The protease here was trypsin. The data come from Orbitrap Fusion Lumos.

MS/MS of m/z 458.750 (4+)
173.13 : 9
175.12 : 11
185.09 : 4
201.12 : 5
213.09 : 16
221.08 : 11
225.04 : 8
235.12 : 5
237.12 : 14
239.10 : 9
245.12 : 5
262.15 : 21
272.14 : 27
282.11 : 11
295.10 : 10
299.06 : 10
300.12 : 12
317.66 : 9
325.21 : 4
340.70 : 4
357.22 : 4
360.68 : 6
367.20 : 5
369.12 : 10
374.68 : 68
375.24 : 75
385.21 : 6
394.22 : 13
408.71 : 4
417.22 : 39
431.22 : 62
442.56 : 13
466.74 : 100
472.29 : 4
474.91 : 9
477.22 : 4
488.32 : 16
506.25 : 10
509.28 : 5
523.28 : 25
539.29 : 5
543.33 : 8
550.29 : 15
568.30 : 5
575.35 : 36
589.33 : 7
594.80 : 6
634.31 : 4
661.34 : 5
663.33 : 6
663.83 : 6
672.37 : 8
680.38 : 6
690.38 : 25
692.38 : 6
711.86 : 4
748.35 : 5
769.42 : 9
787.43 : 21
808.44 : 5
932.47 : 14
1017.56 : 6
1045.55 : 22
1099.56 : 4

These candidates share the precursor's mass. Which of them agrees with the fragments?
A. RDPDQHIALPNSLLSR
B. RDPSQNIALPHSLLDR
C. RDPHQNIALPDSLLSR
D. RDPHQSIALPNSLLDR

C, peptide RDPHQNIALPDSLLSR.

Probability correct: 99%
Fragment matches: 175.12 is y1, 262.15 is y2, 375.24 is y3, 488.32 is y4, 575.35 is y5, 690.38 is y6, 787.43 is y7, 394.22 is y7++, 272.14 is b2, 506.25 is b4, 634.31 is b5, 317.66 is b5++, 748.35 is b6, 374.68 is b6++, 431.22 is b7++, 932.47 is b8, 466.74 is b8++, 1045.55 is b9, 523.28 is b9++, 245.12 is y2-NH3, 357.22 is y3-H2O, 672.37 is y6-H2O, 769.42 is y7-H2O, 385.21 is y7-H2O++, 663.83 is b12-H2O++, 1017.56 is a9, 173.13 is internal-SL-CO, 185.09 is internal-DP-CO, 201.12 is internal-SL, 213.09 is internal-DP, 235.12 is internal-PH, 282.11 is internal-PDS-H2O, 300.12 is internal-PDS, 477.22 is internal-PHQN, 661.34 is internal-PHQNIA